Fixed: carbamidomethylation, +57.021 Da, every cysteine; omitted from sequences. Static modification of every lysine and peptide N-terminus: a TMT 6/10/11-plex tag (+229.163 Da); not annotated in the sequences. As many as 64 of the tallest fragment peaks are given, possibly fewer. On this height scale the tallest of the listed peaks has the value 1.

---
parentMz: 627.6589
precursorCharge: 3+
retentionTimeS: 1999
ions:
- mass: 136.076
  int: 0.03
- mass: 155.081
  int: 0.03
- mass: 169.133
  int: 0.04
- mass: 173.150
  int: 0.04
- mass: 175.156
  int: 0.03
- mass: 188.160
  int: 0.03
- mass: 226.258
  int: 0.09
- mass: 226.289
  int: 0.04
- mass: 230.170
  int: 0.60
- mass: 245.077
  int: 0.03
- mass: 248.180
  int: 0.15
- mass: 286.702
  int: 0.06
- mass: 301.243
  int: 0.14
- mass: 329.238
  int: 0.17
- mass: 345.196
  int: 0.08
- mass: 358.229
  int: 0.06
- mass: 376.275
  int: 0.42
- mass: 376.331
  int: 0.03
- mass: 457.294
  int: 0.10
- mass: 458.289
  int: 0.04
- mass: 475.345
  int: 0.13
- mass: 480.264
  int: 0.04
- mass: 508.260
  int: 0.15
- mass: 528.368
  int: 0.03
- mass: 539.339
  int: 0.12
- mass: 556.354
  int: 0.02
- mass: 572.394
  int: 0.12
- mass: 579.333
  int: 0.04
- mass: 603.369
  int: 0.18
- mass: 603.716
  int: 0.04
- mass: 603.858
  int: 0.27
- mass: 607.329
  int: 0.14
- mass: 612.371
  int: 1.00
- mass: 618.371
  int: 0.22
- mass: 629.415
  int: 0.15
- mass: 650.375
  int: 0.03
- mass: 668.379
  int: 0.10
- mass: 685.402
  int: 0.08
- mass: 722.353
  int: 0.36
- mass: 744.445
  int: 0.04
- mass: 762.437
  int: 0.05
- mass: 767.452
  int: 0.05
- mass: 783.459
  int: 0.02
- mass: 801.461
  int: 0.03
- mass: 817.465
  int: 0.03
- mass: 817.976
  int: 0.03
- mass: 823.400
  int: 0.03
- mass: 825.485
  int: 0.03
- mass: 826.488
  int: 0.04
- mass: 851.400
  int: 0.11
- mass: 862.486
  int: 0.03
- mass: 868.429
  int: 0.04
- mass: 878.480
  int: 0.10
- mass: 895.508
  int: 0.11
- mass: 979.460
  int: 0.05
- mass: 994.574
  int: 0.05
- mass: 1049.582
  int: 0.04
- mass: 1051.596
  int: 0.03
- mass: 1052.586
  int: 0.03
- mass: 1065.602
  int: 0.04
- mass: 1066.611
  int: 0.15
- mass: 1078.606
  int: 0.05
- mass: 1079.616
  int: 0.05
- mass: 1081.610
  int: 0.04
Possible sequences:
1. DYVDEQTGDGPVK (very high)
Modified residues: only the fixed ones
Molecular formula: C76[13C]8H131N17[15N]2O29
Explained intensity: 39%
From protein: Syndetin (VPS50, Q96JG6)
Order taken from the database: none
Assignments: [(136.076, "Imm-Y"), (230.170, "cleaved tag"), (286.702, "y3++"), (345.196, "b1"), (376.275, "y1"), (475.345, "y2"), (480.264, "a2"), (508.260, "b2"), (572.394, "y3"), (579.333, "a3"), (607.329, "b3"), (629.415, "y4"), (722.353, "b4"), (744.445, "y5"), (783.459, "y6-H2O"), (801.461, "y6"), (823.400, "a5"), (851.400, "b5"), (979.460, "b6")]

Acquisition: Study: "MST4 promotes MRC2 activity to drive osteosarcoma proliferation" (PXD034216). The sample was obtained from Homo sapiens. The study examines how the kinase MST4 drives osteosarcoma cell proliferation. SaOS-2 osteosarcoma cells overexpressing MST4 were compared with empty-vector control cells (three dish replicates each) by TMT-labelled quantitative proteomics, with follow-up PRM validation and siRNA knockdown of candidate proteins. Experimental condition: strain: SaOS-2; material: osteosarcoma cells; tmt mix: MST4 overexpression and empty vector control, three replicates each. Proteins were subjected to digestion with trypsin. Fragmentation was carried out by HCD, with Orbitrap Fusion as the instrument.